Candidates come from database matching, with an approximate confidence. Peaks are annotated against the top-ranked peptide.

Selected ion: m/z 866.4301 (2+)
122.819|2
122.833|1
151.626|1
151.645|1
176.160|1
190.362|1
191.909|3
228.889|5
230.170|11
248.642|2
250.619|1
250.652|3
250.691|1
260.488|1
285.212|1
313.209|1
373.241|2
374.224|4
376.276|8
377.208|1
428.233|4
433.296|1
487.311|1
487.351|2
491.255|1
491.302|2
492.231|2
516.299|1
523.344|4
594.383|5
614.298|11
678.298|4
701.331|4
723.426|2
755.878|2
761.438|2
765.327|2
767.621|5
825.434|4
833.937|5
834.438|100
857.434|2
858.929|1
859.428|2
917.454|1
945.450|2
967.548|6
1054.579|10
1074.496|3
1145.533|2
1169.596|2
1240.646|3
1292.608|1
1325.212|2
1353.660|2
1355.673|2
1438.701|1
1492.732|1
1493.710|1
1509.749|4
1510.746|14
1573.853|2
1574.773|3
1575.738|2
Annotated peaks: y1 376.276, y2 523.344, y3 594.383, y4 723.426, y6 967.548, y7 1054.579, y8 1169.596, y9 1240.646, y10 1355.673, b1 377.208, b2 492.231, b4 678.298, b5 765.327, b2-CH4SO 428.233, b4-CH4SO 614.298, b5-CH4SO 701.331, b7-CH4SO 945.450, b8-CH4SO 1074.496, b9-CH4SO 1145.533, b10-CH4SO 1292.608, precursor-CH4SO++ 834.438, precursor-H2O++ 857.434, whole tag 230.170
Best hit: (+229.16)-M(+15.99)DADSPFEAFK(+229.16)
How sure: 0.90
Alternative assignments: none close
Modified residues: a TMT 6/10/11-plex tag on the N-terminus, oxidation on M1 and a TMT 6/10/11-plex tag on K11 | Calculated mass: 1730.8591 Da | Error: -7.8 ppm | Intensity explained: 67% | Backbone bonds with an ion: 9 of 10 | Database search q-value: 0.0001 | Measured neutral mass: 1730.846 Da | Order not fixed by the main ion series: P6-F7

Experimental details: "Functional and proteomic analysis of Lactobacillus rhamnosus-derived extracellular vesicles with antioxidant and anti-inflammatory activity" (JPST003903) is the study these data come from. Source organism: Lacticaseibacillus rhamnosus. Cleavage enzyme: trypsin. Precursors were fragmented using HCD.